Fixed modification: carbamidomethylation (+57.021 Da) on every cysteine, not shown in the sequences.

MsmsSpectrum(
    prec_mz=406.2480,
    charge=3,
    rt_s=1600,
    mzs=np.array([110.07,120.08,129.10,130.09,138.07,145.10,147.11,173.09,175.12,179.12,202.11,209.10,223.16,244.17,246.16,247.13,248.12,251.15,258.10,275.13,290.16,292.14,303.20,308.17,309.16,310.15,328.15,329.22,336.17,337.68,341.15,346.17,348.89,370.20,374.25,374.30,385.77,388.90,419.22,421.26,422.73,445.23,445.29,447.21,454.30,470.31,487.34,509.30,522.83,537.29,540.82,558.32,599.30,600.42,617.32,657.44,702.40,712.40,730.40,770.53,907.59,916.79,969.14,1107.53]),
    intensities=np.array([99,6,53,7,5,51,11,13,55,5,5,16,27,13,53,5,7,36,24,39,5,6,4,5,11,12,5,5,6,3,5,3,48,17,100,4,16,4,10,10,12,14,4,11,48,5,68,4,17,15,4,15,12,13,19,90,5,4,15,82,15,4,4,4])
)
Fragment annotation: 175.12 is y1 | 246.16 is y2 | 374.25 is y3 | 487.34 is y4 | 244.17 is y4 2+ | 600.42 is y5 | 657.44 is y6 | 329.22 is y6 2+ | 770.53 is y7 | 385.77 is y7 2+ | 907.59 is y8 | 454.30 is y8 2+ | 303.20 is y8 3+ | 522.83 is y9 2+ | 348.89 is y9 3+ | 173.09 is b2 | 310.15 is b3 | 447.21 is b4 | 617.32 is b6 | 309.16 is b6 2+ | 730.40 is b7 | 179.12 is y3-NH3 2+ | 470.31 is y4-NH3 | 292.14 is b3-H2O | 599.30 is b6-H2O | 145.10 is a2 | 419.22 is a4 | 702.40 is a7 | 209.10 is internal AH | 223.16 is internal HL-CO | 247.13 is internal HH-CO | 251.15 is internal HL | 275.13 is internal HH | 308.17 is internal HLG | 346.17 is internal AHH | 421.26 is internal HLGL | 445.23 is internal HHLG | 110.07 is imm(H)
Candidate: TAHHLGLLKAR
Probability: 0.99
Chemical formula: C54H93N19O13; Error: +1.8 ppm; Bonds covered: 9 of 10

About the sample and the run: Species: Homo sapiens. Note that fragmentation was by HCD.